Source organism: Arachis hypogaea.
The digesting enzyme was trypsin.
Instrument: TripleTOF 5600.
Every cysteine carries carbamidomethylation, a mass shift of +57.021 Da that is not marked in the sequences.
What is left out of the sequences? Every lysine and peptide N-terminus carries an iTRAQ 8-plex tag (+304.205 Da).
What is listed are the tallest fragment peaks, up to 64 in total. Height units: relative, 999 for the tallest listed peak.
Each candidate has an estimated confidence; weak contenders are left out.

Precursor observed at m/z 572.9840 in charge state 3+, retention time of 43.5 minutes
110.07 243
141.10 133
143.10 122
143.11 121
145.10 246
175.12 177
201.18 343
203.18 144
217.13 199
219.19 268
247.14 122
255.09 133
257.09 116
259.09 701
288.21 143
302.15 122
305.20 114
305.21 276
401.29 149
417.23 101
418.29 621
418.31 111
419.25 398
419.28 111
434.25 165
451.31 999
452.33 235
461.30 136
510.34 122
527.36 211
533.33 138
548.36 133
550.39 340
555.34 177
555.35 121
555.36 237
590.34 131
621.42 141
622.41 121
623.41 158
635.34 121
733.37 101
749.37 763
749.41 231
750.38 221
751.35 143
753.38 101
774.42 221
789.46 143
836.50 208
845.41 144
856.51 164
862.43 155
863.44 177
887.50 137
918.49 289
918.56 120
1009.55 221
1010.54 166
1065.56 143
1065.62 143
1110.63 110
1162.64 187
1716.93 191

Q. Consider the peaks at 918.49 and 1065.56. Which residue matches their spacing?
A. The gap is 147.07, which matches phenylalanine (F), residue mass 147.07.

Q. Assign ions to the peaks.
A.
  175.12 y1 +R
  288.21 y2 +L
  918.49 y8
  1065.56 y9 +F
  1162.64 y10 +P
  418.29 b1 +L
  555.36 b2 +H
  856.51 b5 +PFG
  527.36 a2
  110.07 Imm-H

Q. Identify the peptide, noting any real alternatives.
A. LHPFGLLMSELR (prob. 0.99)